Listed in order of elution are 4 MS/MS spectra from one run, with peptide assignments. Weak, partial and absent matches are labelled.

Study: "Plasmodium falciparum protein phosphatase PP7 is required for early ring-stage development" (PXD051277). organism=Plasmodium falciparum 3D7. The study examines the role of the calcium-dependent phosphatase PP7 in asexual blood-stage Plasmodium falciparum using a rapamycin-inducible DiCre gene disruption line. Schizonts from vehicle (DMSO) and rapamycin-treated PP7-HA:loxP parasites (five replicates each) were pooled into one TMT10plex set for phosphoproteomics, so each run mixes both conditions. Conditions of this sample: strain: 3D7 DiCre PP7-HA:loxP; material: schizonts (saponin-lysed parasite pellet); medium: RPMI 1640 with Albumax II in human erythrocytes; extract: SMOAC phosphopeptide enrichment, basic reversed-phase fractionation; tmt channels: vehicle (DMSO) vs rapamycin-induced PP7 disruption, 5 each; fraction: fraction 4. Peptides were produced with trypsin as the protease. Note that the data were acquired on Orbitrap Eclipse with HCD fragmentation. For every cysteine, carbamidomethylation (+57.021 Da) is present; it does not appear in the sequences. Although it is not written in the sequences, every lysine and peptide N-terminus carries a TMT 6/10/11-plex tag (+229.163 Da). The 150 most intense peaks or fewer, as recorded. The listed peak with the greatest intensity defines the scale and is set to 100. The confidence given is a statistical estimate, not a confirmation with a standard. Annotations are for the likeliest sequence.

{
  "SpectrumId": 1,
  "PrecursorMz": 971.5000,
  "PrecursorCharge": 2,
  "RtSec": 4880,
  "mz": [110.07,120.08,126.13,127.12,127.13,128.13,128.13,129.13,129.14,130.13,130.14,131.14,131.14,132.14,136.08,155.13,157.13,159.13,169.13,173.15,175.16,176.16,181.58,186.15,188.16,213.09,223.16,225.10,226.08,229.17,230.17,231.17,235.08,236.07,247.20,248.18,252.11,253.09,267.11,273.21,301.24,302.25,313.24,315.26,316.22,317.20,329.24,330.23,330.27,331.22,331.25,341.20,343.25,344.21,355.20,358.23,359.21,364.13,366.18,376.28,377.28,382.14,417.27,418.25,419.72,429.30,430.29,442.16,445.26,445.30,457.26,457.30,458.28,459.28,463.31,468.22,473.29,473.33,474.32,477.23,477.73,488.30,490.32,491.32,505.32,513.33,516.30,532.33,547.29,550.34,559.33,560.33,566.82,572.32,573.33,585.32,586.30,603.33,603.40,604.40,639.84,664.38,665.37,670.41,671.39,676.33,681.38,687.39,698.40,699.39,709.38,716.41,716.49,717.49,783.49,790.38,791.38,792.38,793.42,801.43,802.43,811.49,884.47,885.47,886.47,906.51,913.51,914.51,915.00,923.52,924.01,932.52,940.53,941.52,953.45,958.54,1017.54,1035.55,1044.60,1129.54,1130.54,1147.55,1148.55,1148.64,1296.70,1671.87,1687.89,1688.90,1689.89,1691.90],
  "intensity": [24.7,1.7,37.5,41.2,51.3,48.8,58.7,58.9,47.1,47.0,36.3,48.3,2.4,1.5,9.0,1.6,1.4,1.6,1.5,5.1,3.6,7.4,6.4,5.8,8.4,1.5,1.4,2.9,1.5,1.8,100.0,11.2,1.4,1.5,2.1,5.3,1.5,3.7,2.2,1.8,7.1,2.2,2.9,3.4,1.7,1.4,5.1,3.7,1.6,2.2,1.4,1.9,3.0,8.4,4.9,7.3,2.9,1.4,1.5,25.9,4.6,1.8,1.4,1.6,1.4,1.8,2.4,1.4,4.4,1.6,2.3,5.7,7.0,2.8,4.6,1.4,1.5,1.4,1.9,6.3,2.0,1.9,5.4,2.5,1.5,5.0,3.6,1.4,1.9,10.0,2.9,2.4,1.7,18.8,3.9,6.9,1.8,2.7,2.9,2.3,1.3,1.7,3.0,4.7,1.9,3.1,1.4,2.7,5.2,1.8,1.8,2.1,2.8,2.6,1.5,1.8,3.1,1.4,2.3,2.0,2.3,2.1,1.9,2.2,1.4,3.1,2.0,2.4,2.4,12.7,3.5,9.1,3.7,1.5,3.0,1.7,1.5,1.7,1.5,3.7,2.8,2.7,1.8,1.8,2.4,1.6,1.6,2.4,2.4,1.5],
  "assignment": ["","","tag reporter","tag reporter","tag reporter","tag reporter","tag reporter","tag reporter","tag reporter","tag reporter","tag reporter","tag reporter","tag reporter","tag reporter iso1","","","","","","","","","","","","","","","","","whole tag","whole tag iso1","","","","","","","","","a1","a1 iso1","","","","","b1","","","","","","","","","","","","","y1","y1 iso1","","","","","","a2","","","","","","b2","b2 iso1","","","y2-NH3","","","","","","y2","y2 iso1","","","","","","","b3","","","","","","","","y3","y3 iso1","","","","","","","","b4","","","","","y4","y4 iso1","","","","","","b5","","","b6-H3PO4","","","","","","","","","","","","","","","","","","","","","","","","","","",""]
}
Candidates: {"VETQNT[Phospho]EDILNK": "90%"}
Modified residues: phosphorylation on T6
Protein: TOG domain-containing protein (PF3D7_1322200, A0A5K1K9E8)
Position in protein: 60-71

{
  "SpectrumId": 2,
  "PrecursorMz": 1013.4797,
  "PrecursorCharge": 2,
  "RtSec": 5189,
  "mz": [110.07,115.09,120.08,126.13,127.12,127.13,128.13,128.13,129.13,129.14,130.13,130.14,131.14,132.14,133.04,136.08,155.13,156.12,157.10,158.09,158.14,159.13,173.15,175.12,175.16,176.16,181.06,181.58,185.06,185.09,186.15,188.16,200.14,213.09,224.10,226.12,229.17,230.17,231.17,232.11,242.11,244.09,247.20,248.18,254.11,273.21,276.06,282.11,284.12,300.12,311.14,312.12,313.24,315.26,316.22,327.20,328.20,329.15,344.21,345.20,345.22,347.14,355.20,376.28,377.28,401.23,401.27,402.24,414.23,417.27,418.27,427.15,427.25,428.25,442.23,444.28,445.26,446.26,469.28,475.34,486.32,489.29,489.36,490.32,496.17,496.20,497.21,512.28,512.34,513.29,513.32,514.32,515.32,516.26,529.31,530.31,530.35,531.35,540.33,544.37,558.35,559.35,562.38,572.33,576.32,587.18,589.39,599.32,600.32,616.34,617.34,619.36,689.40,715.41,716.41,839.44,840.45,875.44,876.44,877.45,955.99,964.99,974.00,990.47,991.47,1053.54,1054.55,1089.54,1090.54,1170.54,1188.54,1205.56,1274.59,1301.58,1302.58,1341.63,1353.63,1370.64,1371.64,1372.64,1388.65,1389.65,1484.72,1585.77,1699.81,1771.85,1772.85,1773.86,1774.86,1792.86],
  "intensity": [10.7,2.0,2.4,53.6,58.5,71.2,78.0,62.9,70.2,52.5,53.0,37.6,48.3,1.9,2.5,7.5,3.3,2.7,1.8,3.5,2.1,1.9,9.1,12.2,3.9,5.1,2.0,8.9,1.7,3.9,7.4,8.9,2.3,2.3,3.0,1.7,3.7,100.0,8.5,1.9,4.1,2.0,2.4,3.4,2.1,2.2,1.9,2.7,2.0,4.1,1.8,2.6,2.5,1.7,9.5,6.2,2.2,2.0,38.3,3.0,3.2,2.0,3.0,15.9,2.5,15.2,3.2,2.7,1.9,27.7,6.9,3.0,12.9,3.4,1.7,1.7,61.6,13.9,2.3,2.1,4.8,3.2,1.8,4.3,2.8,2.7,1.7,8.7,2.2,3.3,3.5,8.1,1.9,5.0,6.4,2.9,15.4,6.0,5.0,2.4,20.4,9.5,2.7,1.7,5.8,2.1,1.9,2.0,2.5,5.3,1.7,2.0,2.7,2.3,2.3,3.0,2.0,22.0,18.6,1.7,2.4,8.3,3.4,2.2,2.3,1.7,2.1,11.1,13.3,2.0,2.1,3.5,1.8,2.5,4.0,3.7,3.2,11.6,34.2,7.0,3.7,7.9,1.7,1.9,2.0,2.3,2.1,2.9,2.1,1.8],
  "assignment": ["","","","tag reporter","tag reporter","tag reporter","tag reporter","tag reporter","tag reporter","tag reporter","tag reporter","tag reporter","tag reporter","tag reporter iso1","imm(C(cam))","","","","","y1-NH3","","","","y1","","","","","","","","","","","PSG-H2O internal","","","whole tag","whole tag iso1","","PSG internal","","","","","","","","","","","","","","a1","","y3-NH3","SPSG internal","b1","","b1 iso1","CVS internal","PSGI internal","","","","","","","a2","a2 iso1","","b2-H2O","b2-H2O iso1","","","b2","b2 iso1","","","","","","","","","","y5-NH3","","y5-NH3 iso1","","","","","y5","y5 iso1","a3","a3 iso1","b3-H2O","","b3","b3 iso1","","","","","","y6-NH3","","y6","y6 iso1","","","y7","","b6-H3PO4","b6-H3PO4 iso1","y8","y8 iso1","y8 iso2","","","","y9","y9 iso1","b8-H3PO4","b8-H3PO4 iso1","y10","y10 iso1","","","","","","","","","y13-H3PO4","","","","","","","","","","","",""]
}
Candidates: {"NTIPS[Phospho]DVDCVSPSGIR": "98%"}
Modified residues: phosphorylation on S5
Protein: Serine hydroxymethyltransferase (SHMT, Q8I566)
Position in protein: 356-371

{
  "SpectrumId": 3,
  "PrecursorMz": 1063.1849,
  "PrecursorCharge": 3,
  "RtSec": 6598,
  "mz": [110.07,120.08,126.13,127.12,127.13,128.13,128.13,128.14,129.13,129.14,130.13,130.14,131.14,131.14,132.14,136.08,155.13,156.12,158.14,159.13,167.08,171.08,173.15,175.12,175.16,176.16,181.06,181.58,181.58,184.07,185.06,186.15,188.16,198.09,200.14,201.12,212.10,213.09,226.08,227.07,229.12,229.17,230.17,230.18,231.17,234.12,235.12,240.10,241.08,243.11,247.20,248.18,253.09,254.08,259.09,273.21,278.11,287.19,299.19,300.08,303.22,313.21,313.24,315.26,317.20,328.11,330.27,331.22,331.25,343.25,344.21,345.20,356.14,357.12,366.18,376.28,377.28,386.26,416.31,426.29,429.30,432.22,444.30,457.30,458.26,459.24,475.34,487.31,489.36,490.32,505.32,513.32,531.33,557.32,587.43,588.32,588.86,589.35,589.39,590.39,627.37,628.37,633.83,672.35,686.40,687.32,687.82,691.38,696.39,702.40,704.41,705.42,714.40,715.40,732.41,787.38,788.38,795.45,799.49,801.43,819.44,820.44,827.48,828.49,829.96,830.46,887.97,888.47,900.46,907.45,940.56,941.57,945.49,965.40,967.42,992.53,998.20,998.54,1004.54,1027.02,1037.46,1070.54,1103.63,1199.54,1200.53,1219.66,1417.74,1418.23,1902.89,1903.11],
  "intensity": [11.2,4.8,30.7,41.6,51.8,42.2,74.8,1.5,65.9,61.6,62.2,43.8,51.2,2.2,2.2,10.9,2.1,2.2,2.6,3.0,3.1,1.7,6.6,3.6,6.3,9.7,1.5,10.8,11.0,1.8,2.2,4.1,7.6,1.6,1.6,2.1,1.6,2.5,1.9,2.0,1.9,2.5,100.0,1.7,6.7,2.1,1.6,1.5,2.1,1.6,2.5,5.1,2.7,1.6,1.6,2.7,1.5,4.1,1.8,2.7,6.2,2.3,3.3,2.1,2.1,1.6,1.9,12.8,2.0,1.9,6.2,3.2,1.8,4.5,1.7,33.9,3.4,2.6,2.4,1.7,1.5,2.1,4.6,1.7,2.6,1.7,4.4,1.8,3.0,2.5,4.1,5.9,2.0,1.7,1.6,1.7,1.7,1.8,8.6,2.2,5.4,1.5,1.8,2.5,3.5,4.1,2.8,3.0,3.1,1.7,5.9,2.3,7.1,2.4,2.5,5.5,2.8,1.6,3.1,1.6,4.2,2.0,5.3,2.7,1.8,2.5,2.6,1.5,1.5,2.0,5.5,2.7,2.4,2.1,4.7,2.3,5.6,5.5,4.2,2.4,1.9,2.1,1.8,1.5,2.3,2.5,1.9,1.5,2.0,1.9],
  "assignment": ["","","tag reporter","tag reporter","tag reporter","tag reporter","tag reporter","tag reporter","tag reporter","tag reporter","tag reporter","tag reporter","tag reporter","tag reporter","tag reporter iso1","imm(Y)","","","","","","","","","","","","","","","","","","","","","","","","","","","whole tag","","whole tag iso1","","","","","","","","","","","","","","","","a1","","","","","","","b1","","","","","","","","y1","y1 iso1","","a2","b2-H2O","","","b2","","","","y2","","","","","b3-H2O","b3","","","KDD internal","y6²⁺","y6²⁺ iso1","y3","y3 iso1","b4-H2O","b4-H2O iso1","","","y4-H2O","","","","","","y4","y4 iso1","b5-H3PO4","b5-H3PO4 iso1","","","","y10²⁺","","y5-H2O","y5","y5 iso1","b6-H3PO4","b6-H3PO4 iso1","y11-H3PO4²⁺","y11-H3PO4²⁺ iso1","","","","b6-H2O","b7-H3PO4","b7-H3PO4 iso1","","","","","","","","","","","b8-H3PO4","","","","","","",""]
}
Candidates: {"TLSNS[Phospho]ILYDDS[Phospho]GNEIKDDNVK": "60%", "TLS[Phospho]NSILYDDS[Phospho]GNEIKDDNVK": "35%"}
The doubt is over which residue is modified.
Protein: ATP-dependent RNA helicase (PF3D7_1418900, C6S3H8)
Position in protein: 715-735

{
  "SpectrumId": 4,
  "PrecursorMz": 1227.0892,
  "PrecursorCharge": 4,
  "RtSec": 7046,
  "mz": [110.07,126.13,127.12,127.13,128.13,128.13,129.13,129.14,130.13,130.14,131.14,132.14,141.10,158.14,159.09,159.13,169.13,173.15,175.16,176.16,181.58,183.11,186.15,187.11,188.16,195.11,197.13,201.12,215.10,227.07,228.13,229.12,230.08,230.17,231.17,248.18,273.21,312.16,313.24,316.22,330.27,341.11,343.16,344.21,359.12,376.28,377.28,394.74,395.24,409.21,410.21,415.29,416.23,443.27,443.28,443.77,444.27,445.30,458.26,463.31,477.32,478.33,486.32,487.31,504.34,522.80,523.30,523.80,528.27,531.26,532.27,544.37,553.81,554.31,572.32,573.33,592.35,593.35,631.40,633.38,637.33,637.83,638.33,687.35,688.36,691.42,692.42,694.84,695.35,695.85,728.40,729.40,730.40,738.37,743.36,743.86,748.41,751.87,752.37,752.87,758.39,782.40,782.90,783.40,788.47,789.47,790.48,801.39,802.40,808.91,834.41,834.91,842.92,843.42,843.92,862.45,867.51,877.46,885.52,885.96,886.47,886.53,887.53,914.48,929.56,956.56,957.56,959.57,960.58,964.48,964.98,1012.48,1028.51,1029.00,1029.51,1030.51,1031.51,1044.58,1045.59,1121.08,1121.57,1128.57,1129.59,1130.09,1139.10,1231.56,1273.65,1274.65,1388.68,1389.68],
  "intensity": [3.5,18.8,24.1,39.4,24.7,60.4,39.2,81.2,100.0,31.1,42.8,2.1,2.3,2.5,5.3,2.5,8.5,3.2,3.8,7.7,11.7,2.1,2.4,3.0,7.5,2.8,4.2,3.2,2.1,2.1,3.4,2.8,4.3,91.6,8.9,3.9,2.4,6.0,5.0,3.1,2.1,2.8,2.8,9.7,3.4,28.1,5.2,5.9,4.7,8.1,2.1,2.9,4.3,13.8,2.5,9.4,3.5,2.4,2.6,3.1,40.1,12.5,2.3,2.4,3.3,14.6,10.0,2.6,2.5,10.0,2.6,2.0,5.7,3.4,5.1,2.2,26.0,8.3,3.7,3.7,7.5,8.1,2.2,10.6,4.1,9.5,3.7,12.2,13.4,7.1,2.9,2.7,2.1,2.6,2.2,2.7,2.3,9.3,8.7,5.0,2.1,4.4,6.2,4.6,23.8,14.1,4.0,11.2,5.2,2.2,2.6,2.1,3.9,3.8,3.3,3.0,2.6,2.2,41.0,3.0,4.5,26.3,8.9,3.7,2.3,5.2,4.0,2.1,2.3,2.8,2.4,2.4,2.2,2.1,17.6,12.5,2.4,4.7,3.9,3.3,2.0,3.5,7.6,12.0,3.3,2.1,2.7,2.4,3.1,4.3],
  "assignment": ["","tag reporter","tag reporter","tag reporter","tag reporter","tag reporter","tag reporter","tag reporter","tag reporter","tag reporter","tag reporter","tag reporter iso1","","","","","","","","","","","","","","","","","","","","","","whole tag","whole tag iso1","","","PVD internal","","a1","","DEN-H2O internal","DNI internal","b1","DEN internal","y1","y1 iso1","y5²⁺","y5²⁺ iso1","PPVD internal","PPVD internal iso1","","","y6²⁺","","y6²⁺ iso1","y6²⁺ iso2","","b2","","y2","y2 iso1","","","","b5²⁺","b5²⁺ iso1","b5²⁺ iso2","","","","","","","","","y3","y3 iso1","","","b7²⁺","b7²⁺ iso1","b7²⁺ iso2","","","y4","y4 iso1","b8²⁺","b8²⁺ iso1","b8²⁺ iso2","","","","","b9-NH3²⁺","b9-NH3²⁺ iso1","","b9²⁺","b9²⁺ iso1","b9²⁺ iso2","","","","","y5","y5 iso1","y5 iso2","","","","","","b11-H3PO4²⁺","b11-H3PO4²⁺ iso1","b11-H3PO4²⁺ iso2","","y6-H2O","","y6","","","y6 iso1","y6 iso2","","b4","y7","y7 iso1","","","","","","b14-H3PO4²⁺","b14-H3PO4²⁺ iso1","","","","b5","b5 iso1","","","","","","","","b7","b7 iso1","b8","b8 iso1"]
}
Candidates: {"NNKNDNDDNIS[Phospho]LEELQKIDS[Phospho]DENDESLAPPVDTK": "45%", "NNKNDNDDNIS[Phospho]LEELQKIDSDENDES[Phospho]LAPPVDTK": "40%"}
The doubt is over which residue is modified.
Protein: Uncharacterized protein (PF3D7_0416200, Q8I1S5)
Position in protein: 163-196